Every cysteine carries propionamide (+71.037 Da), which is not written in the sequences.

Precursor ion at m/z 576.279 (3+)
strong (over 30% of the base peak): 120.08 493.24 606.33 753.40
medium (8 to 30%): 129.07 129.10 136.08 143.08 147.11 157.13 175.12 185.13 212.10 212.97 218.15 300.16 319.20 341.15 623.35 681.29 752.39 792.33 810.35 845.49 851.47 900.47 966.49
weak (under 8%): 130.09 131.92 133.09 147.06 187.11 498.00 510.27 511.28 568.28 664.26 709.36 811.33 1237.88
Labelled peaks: 147.11 y1+ +K; 218.15 y2+ +A; 319.20 y3+ +T; 493.24 y4+ +C; 606.33 y5+ +I; 753.40 y6+ +F; 900.47 y7+ +F; 129.07 b2+ +AG; 129.10 y1-H2O+; 130.09 y1-NH3+; 681.29 b8-H2O+; 810.35 b9-NH3+; 212.10 int PN; 120.08 Imm-F
Assignment: AGPNTNGSQFFICTAK (confidence 99%)
Molecular formula: C75H115N21O24S
Matched intensity: 57%
Peptide ends: one end was not made by the enzyme

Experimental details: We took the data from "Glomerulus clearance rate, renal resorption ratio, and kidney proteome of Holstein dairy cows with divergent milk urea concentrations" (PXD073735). Sample organism: Bos taurus. Recorded for this sample: strain: German Holstein; material: kidney cortex and medulla; medium: total mixed ration, 15% crude protein. The peptides come from proteins digested with trypsin. Which instrument? Q Exactive HF.